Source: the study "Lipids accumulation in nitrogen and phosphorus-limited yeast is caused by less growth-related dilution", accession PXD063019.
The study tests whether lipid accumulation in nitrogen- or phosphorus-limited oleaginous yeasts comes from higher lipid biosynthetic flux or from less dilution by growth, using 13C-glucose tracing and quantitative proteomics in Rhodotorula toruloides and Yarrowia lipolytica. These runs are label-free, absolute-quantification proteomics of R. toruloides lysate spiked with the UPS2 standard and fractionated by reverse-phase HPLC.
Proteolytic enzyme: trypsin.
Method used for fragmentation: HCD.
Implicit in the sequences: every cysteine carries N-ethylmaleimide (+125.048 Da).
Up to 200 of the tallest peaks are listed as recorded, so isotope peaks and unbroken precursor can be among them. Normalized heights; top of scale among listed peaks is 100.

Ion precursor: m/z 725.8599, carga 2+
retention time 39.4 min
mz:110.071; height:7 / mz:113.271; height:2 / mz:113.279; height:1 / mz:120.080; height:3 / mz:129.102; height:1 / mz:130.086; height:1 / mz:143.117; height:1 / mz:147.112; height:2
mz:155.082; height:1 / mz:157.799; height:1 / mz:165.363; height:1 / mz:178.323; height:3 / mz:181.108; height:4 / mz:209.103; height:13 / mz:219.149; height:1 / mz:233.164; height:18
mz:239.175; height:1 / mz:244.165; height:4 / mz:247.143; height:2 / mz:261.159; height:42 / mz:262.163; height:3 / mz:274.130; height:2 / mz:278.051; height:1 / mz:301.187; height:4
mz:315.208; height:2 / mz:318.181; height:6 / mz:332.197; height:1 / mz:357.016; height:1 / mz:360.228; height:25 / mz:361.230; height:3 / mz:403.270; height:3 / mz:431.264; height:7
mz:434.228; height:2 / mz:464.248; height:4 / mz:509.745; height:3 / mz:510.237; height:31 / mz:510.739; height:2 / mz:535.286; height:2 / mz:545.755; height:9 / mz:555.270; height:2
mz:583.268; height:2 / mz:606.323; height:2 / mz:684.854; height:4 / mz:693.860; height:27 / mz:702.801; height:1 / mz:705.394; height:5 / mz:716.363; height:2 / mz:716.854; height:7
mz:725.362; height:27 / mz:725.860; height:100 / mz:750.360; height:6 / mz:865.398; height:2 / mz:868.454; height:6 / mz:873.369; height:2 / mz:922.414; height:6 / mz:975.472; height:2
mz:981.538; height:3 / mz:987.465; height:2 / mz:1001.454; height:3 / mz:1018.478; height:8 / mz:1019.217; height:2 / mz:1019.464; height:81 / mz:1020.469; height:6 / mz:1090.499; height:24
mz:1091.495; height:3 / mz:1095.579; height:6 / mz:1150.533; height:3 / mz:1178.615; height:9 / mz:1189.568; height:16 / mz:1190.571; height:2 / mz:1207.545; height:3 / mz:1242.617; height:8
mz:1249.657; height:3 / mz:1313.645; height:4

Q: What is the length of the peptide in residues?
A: Number of residues: 13.

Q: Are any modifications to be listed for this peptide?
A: Yes, namely oxidation on M3.

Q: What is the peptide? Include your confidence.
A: HAM(+15.99)NLYVAAYGPK
Match probability: 0.99

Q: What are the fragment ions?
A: 110.071 is immonium H, 129.102 is y1-H2O+, 130.086 is y1-NH3+, 147.112 is y1+, 181.108 is a2+, 209.103 is b2+, 244.165 is y2+, 301.187 is y3+, 464.248 is y4+, 535.286 is y5+, 555.270 is a5+, 583.268 is b5+, 606.323 is y6+, 693.860 is parent-CH4SO++, 705.394 is y7+, 716.854 is parent-H2O++, 725.860 is parent++, 868.454 is y8+, 981.538 is y9+, 987.465 is b9+, 1095.579 is y10+, 1150.533 is b10+, 1178.615 is y11-CH4SO+, 1207.545 is b11+, 1242.617 is y11+, 1249.657 is y12-CH4SO+, 1313.645 is y12+